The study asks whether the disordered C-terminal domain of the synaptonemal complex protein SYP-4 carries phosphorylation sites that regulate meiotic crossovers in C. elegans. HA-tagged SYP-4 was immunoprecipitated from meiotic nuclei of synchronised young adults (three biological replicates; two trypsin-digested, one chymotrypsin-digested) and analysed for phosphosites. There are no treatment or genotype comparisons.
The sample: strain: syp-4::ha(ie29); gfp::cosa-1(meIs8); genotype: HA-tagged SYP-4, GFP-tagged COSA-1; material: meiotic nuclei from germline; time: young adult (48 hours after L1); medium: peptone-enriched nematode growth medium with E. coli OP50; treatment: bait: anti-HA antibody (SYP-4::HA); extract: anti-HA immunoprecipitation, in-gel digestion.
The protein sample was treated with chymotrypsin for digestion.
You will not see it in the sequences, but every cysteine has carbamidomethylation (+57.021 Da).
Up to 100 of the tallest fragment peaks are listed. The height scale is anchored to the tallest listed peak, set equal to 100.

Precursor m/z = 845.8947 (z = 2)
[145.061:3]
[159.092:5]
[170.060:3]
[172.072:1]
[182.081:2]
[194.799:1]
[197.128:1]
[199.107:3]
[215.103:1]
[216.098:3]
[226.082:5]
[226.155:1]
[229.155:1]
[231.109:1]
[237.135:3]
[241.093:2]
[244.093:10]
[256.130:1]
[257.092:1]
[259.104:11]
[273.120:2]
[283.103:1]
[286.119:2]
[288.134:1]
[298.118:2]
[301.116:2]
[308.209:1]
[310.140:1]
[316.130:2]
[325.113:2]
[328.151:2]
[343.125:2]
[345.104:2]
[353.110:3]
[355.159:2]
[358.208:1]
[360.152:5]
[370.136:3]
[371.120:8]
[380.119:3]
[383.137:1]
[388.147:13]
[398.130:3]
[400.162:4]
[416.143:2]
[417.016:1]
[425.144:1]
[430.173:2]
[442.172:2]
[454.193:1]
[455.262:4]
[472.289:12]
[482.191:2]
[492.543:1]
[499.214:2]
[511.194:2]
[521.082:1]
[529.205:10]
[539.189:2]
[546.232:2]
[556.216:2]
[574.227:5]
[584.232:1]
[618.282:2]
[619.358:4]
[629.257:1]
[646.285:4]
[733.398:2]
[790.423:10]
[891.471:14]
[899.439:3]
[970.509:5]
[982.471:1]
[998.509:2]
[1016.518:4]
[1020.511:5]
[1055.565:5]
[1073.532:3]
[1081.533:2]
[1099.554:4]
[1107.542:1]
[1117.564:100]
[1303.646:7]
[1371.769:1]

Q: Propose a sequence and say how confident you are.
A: SGNEWPETGNFPRVT
How sure: high

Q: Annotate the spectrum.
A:
145.06 b2
159.09 immonium W
172.07 int(GN)
216.10 int(NE-CO)
226.08 int(NE-H2O)
231.11 a3
241.09 b3-H2O
244.09 int(NE)
259.10 b3
273.12 int(TGN)
283.10 int(GNE-H2O)
288.13 int(EW-CO)
298.12 int(EW-H2O)
301.12 int(GNE)
310.14 int(PET-H2O)
316.13 int(EW)
328.15 int(PET)
358.21 y3-NH3
360.15 a4
370.14 b4-H2O
371.12 b4-NH3
388.15 b4
430.17 int(NEW)
455.26 y4-NH3
472.29 y4
499.21 int(PETGN)
546.23 a5
556.22 b5-H2O
574.23 b5
619.36 y5
646.29 int(PETGNF)
733.40 y6
790.42 y7
891.47 y8
1020.51 y9
1099.55 y10-H2O
1117.56 y10
1303.65 y11

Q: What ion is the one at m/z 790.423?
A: The annotation at m/z 790.423 is y7, which stands for the last 7 residues (GNFPRVT), charge 1+.

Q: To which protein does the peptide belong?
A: Innexin-12 (inx-12, O01634), residues 240 to 254.

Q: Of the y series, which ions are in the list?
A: y4, y5, y6, y7, y8, y9, y10 and y11.

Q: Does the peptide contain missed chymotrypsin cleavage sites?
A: No.